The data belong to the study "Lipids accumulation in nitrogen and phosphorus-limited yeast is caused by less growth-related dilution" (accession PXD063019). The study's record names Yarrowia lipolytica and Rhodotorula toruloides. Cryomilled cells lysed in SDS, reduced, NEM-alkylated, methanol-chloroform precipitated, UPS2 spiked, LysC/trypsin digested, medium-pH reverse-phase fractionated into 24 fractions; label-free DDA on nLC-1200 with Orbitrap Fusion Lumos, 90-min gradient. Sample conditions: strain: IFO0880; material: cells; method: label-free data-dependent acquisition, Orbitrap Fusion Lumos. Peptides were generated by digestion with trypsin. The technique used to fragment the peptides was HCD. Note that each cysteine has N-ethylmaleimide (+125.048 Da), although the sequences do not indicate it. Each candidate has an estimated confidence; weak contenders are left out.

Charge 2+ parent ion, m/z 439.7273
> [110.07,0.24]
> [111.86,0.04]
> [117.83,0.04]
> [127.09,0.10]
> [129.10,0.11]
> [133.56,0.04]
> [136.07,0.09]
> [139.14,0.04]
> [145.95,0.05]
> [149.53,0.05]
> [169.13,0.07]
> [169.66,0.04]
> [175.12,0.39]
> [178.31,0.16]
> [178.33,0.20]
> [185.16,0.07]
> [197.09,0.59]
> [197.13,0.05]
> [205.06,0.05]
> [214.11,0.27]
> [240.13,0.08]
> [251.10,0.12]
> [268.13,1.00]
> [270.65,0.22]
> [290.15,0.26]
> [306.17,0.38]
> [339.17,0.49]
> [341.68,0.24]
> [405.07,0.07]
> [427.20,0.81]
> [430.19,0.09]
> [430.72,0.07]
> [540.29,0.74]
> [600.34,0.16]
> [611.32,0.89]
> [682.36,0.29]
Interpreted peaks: 175.12 = y1+, 290.15 = y2+, 427.20 = y3+, 540.29 = y4+, 270.65 = y4++, 611.32 = y5+, 306.17 = y5++, 682.36 = y6+, 341.68 = y6++, 197.09 = b2+, 268.13 = b3+, 339.17 = b4+, 251.10 = b3-NH3+, 240.13 = a3+, 430.72 = precursor-H2O++, 110.07 = immonium H
Candidates:
- VN(-17.03)AALHDR, favoured
Neutral mass: 877.440 Da